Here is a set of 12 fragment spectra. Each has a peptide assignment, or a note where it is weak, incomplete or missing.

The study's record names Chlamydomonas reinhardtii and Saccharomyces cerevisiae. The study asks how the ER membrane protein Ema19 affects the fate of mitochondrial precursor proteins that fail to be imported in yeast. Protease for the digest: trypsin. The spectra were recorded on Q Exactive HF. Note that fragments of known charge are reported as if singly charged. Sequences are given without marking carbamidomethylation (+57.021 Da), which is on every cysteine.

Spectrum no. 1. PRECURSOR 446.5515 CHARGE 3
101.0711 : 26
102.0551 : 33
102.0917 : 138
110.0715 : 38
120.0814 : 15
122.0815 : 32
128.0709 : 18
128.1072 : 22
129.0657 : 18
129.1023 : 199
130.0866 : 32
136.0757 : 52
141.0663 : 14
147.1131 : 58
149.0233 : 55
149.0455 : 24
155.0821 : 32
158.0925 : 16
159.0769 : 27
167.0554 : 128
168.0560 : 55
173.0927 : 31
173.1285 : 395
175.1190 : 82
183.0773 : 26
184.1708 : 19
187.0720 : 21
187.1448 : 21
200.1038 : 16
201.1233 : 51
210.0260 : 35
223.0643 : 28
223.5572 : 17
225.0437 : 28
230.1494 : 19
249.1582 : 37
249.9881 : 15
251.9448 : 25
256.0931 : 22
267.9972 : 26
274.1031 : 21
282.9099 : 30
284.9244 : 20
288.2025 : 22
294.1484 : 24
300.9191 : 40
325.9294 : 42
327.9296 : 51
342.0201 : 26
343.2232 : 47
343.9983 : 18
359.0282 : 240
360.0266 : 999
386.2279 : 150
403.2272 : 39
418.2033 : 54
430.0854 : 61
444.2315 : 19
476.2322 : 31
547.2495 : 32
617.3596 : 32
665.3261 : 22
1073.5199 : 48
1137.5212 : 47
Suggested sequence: SIADSAQNKEM(+15.99)K
Conf.: strong, 90%
Not ruled out: none close
Backbone bonds with an ion: 5 of 11 | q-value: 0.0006 | Source protein: Protein MON2 (MON2, P48563) | Stretches of unproven order: S1-I2, A3-D4, S5-Q7, N8-E10
Assignments:
Q immonium	101.0711
E immonium	102.0551
y1-18	129.1023
y1-17	130.0866
y1	147.1131
a2	173.1285
b2	201.1233
y2-64	230.1494
y2	294.1484
y8-64^2	444.2315
y8^2	476.2322
y5	665.3261
y10-64	1073.5199
y10	1137.5212

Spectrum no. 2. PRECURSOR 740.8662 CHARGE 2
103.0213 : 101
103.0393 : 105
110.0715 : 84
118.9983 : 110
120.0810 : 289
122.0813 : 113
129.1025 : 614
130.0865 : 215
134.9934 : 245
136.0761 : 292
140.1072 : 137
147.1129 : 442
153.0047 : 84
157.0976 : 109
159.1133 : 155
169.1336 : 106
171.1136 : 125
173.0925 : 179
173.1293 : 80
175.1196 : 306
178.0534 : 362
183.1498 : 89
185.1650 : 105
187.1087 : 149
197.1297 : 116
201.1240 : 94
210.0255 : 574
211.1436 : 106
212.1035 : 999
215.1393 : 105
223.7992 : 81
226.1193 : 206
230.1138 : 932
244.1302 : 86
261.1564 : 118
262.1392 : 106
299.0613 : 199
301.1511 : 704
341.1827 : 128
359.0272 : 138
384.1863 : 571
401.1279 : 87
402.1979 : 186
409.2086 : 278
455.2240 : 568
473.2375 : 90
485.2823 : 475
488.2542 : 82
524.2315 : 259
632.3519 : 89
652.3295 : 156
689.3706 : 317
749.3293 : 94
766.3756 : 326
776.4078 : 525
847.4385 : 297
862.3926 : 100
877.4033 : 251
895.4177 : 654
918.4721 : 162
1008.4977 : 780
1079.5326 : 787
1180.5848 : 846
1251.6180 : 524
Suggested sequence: TGATAAIFQDGSWR
Conf.: weak, 55%
Not ruled out: TGAATAIFQDGSWR (very weak, 35%)
The order of two neighbouring residues is in doubt.
Assignments for the leading candidate:
F immonium	120.0810
y1	175.1196
b3-18	212.1035
internal ATA-18	226.1193
b3	230.1138
internal ATA	244.1302
internal GATA	301.1511
b5-18	384.1863
b5	402.1979
b6-18	455.2240
b6	473.2375
y7-18	877.4033
y7	895.4177
y8	1008.4977
y9	1079.5326
y11	1251.6180

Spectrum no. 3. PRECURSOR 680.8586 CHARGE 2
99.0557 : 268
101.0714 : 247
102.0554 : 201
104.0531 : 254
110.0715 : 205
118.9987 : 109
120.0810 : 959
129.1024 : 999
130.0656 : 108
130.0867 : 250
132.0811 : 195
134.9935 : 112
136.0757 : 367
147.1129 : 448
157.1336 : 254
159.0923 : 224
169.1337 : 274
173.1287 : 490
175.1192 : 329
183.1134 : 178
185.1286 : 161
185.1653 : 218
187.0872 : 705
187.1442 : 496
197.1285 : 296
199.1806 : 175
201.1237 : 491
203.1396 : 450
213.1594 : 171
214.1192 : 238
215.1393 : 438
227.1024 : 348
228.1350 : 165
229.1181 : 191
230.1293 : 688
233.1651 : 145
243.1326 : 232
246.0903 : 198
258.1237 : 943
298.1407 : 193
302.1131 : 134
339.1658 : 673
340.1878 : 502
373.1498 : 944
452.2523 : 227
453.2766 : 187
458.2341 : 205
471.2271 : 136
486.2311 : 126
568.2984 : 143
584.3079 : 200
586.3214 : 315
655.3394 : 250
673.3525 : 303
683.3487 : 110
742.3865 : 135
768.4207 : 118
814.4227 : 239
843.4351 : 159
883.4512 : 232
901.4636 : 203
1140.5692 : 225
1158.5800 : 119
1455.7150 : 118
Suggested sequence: AWDIKQTLDSLA
Conf.: very strong, 99%
Not ruled out: none close
Backbone bonds with an ion: 6 of 11 | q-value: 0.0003 | Source protein: Phosphatidylethanolamine N-methyltransferase (CHO2, P05374) | Stretches of unproven order: A1-W2, K5-Q6, L8-S10, L11-A12
Assignments:
Q immonium	101.0714
W immonium	159.0923
y2-18	185.1286
y2	203.1396
a2	230.1293
b2	258.1237
b3	373.1498
b4	486.2311
b6	742.3865
b7	843.4351
b10-18	1140.5692
b10	1158.5800

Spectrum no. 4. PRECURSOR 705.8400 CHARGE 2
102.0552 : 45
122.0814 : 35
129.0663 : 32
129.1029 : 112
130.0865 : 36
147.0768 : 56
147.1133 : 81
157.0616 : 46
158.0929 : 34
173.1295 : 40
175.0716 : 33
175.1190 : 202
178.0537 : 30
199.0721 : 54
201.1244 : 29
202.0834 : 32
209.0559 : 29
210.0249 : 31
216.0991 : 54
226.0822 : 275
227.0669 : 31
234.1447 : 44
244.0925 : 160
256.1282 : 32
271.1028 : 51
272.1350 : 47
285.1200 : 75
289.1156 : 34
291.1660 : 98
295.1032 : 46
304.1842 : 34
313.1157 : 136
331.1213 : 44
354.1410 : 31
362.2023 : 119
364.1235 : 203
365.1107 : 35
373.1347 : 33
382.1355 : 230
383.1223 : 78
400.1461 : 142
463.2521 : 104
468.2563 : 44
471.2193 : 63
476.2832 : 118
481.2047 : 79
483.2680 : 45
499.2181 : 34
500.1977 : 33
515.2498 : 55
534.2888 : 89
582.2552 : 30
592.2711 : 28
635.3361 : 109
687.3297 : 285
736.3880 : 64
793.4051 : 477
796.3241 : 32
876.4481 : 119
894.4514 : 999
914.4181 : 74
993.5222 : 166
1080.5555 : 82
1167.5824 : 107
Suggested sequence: ENSSVTGTTATAGSK
Conf.: very strong, 99%
Not ruled out: none close
Backbone bonds with an ion: 13 of 14 | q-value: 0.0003 | Source protein: Nucleoporin NUP170 (NUP170, P38181) | Stretches of unproven order: E1-N2
Assignments:
a1	102.0552
internal AG	129.0663
y1-18	129.1029
y1-17	130.0865
internal SS-28	147.0768
y1	147.1133
internal SS-18	157.0616
internal VT-28	173.1295
internal SS	175.0716
internal VT	201.1244
internal NS	202.0834
a2	216.0991
b2-18	226.0822
b2-17	227.0669
y2	234.1447
b2	244.0925
internal NSS-18	271.1028
internal NSS	289.1156
y3	291.1660
b3-18	313.1157
b3	331.1213
y4	362.2023
b4-18	400.1461
y5	463.2521
b5-18	499.2181
b5-17	500.1977
y6	534.2888
y7	635.3361
y8	736.3880
y9	793.4051
y10-18	876.4481
y10	894.4514
y11	993.5222
y12	1080.5555
y13	1167.5824

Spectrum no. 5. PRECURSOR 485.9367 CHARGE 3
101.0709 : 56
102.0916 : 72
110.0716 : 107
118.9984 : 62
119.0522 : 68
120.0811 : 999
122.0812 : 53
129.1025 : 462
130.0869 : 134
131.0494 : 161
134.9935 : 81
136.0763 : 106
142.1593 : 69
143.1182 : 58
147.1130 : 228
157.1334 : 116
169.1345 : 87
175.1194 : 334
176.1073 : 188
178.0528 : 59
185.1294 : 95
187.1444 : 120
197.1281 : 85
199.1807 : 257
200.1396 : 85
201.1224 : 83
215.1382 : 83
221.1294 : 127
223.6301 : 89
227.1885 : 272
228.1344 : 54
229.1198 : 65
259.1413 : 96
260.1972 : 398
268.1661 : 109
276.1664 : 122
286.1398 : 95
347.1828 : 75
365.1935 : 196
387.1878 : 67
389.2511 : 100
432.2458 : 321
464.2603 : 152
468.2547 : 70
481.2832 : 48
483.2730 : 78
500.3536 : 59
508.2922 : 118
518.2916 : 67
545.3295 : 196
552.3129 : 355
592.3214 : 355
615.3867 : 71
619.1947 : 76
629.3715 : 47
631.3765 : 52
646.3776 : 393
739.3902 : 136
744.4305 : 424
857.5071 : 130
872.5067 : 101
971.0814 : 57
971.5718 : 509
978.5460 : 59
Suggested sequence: NLHVQFATLGDLK
Conf.: very strong, 99%
Not ruled out: none close
Backbone bonds with an ion: 10 of 12 | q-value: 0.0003 | Source protein: Coatomer subunit beta (SEC26, P41810) | Stretches of unproven order: N1-L2, G10-D11
Assignments:
Q immonium	101.0709
H immonium	110.0716
F immonium	120.0811
y1-18	129.1025
y1-17	130.0869
y1	147.1130
a2	200.1396
b4-18^2	223.6301
b2	228.1344
y2	260.1972
internal LGD	286.1398
b3-18	347.1828
b3	365.1935
internal TLGD	387.1878
y4	432.2458
b4	464.2603
y5	545.3295
b5	592.3214
y6	646.3776
b6	739.3902

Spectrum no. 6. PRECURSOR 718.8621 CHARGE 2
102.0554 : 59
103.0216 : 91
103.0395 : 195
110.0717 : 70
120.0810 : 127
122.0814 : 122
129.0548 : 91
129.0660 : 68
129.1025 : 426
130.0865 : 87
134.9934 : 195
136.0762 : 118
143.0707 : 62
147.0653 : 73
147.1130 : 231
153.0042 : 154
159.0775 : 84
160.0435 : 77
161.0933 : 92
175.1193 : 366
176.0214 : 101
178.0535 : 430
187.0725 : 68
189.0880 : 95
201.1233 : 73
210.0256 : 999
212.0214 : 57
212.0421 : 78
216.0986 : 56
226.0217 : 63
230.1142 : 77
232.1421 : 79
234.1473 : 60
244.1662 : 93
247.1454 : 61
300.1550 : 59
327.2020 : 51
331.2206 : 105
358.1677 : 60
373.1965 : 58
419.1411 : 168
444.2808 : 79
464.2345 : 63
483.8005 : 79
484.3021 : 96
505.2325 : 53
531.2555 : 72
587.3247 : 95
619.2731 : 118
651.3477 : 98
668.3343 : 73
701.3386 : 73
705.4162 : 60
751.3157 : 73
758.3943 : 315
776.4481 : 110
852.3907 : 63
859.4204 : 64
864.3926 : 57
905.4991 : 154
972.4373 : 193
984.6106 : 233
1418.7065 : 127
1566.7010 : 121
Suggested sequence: TSDDIEALKTSEK
Conf.: strong, 90%
Not ruled out: none close
Backbone bonds with an ion: 8 of 12 | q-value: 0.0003 | Source protein: Lon protease homolog, mitochondrial (PIM1, P36775) | Stretches of unproven order: L8-K9, T10-E12
Assignments:
E immonium	102.0554
y1-18	129.1025
y1-17	130.0865
y1	147.1130
a2	161.0933
b2	189.0880
b4	419.1411
y4	464.2345
y12^2	668.3343
y6	705.4162
y7	776.4481
y8	905.4991

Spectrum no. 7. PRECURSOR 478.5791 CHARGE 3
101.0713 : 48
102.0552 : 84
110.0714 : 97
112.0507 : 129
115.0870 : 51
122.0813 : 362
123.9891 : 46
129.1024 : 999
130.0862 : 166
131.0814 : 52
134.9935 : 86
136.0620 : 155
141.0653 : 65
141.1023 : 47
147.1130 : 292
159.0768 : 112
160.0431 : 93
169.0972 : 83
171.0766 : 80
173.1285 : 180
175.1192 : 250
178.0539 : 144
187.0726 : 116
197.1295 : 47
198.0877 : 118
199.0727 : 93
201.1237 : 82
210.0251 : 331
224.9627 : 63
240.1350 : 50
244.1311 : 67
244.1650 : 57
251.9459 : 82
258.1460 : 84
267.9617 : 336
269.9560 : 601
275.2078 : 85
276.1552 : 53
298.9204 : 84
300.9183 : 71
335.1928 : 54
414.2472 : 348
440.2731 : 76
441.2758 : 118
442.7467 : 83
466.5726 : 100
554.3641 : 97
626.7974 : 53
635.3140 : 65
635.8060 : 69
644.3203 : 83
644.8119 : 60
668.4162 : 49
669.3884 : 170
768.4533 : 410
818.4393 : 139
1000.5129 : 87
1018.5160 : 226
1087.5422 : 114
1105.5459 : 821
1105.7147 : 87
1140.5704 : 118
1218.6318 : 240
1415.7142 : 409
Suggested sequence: QSLSAEEREKEK
Conf.: very strong, 99%
Not ruled out: none close
Backbone bonds with an ion: 6 of 11 | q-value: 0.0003 | Source protein: Siderophore iron transporter ENB1 (ENB1, Q08299) | Stretches of unproven order: Q1-S2, A5-E6, E7-K10
Assignments:
a1	101.0713
E immonium	102.0552
y1-18	129.1024
y1-17	130.0862
y1	147.1130
b2-18	198.0877
b2-17	199.0727
y2-18	258.1460
y2	276.1552
internal REK	414.2472
b11-18^2	635.3140
b11-17^2	635.8060
y6	818.4393
y8-18	1000.5129
y8	1018.5160
y9-18	1087.5422
y9	1105.5459
b10-18	1140.5704
y10	1218.6318

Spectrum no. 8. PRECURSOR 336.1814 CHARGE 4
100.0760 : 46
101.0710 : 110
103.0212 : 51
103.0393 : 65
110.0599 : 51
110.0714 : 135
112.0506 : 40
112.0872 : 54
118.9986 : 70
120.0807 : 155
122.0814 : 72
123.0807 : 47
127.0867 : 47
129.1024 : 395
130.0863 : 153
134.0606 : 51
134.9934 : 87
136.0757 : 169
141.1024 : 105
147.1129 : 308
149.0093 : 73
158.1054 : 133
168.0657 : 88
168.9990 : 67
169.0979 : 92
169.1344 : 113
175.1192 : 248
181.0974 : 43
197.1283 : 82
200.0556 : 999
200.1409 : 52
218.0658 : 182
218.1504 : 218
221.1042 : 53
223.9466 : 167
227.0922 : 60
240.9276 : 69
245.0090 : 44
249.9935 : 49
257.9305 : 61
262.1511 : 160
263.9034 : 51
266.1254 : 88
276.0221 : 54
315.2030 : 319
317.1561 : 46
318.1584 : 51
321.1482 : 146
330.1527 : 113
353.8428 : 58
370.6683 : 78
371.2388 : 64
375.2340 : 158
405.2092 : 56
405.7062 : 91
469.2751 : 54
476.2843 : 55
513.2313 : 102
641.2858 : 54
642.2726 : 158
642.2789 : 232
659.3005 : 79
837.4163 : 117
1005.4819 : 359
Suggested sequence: QHQHQPVATPAK
Conf.: strong, 90%
Not ruled out: none close
Backbone bonds with an ion: 5 of 11 | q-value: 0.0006 | Source protein: UPF0743 protein YCR087C-A (YCR087C-A, P37263) | Stretches of unproven order: Q1-H2, Q3-Q5, P6-T9
Assignments:
a1	101.0710
H immonium	110.0714
y1-18	129.1024
y1-17	130.0863
y1	147.1129
y3^2	158.1054
y2-18	200.1409
y2	218.1504
b2	266.1254
y3	315.2030
b5-18^2	321.1482
b5^2	330.1527
y5-18	469.2751
b4-18	513.2313
b5-18	641.2858
b5-17	642.2726
b5	659.3005
b7-18	837.4163

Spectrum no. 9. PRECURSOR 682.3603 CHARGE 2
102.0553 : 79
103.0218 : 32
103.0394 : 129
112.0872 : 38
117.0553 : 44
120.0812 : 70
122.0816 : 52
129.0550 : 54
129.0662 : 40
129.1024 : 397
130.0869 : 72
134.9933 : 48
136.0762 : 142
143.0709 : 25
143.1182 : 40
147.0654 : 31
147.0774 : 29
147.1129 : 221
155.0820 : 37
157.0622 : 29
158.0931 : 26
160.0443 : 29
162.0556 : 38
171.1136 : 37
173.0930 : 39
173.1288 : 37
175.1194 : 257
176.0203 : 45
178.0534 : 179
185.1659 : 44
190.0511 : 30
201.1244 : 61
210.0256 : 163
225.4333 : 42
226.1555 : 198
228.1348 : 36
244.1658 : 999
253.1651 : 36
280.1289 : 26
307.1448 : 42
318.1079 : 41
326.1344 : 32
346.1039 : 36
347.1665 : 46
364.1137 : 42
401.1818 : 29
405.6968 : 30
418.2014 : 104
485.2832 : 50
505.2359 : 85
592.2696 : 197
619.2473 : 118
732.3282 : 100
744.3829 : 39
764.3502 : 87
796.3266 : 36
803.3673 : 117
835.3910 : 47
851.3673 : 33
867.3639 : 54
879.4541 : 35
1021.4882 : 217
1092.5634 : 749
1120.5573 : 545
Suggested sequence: IRNTCVYGGVPK
Conf.: strong, 90%
Not ruled out: none close
Backbone bonds with an ion: 5 of 11 | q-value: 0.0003 | Source protein: ATP-dependent RNA helicase DBP2 (DBP2, P24783) | Stretches of unproven order: I1-T4, C5-V6, Y7-G9
Assignments:
R-17 immonium	112.0872
y1-18	129.1024
y1-17	130.0869
Y immonium	136.0762
y1	147.1129
y2-18	226.1555
y2	244.1658
b2-17	253.1651
b4	485.2832
b6	744.3829
b9	1021.4882
a10	1092.5634
b10	1120.5573

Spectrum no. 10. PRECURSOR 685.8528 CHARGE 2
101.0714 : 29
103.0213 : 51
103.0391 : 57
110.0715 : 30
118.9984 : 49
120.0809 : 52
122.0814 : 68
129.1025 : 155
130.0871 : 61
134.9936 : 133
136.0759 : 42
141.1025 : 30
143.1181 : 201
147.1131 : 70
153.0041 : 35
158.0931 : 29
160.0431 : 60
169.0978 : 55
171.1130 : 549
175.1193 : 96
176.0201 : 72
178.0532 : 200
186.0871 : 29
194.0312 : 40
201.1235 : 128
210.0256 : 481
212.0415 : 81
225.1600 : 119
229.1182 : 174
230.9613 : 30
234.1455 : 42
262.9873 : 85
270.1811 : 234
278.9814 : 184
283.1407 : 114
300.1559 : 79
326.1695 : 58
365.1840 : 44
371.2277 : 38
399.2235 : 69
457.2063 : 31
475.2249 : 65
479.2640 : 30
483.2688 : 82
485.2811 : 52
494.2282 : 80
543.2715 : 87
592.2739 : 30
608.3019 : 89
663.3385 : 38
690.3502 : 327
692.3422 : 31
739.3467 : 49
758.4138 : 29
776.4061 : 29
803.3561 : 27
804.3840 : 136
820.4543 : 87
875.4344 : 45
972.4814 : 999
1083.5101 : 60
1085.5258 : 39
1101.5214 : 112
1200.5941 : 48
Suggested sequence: VAVEPANPVEMSK
Conf.: very strong, 99%
Not ruled out: none close
Backbone bonds with an ion: 9 of 12 | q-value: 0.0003 | Source protein: Ribosome assembly protein 1 (RIA1, P53893) | Stretches of unproven order: V1-A2, A6-N7, P8-V9
Assignments:
y1-18	129.1025
y1-17	130.0871
internal PA-28	141.1025
a2	143.1181
y1	147.1131
internal AN-28	158.0931
internal PA	169.0978
b2	171.1130
internal AN	186.0871
internal VE-28	201.1235
internal VE	229.1182
y2	234.1455
b3	270.1811
internal PAN	283.1407
internal AVE	300.1559
internal VEP	326.1695
y3	365.1840
a4	371.2277
b4	399.2235
internal PANPV	479.2640
y4	494.2282
internal PANPVE	608.3019
y6	690.3502
y8	875.4344
y9	972.4814
y10-18	1083.5101
y10	1101.5214
y11	1200.5941

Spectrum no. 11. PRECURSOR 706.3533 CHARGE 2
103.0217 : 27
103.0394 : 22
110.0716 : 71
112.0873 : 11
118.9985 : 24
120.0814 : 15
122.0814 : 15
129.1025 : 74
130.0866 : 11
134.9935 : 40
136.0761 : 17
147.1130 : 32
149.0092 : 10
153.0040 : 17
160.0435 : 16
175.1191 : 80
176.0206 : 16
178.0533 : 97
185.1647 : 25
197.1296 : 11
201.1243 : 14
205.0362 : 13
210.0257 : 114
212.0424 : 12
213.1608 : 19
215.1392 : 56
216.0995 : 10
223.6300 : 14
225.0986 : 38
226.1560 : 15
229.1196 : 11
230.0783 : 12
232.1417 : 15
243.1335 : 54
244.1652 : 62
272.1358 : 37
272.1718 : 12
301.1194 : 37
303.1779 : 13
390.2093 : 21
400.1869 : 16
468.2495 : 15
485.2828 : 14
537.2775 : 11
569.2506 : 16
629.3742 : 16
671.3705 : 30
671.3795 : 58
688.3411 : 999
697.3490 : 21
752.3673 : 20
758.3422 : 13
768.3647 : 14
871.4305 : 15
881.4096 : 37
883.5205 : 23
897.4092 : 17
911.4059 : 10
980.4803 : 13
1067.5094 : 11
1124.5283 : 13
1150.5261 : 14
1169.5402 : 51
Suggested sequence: HSCAILNDVGTPK
Conf.: strong, 90%
Not ruled out: none close
Backbone bonds with an ion: 5 of 12 | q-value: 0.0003 | Source protein: tRNA threonylcarbamoyladenosine dehydratase 2 (TCD2, P36101) | Stretches of unproven order: H1-S2, C3-I5, L6-D8, V9-T11
Assignments:
H immonium	110.0716
y1-18	129.1025
y1-17	130.0866
y1	147.1130
b2	225.0986
y2-18	226.1560
y2	244.1652
b5	569.2506
p-18^2	697.3490
b8	911.4059
b11-18	1150.5261

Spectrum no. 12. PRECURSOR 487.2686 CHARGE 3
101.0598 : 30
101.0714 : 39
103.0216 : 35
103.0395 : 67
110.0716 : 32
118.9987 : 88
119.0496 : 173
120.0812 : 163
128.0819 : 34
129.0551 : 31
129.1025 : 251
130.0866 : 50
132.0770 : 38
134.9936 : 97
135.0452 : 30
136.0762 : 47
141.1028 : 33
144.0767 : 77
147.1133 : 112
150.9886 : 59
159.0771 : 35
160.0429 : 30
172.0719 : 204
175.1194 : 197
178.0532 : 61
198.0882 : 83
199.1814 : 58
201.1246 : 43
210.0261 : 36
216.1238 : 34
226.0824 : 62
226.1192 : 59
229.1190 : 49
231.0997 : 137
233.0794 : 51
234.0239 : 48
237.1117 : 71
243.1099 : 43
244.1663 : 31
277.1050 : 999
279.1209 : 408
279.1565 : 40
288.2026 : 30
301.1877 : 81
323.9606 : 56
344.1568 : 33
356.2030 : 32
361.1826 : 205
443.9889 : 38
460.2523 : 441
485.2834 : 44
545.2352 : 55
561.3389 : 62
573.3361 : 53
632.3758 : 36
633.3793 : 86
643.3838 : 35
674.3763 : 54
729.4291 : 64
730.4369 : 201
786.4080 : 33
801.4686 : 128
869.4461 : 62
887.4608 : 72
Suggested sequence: KLPQGFDTIVGER
Conf.: strong, 90%
Not ruled out: none close
Backbone bonds with an ion: 5 of 12 | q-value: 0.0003 | Source protein: Iron-sulfur clusters transporter ATM1, mitochondrial (ATM1, P40416) | Stretches of unproven order: K1-D7, G11-E12
Assignments:
Q immonium	101.0714
F immonium	120.0812
y1	175.1194
y3-17	344.1568
y3	361.1826
y4	460.2523
internal PQGFD	545.2352
y5	573.3361
y6	674.3763
b7	786.4080
b8-18	869.4461
b8	887.4608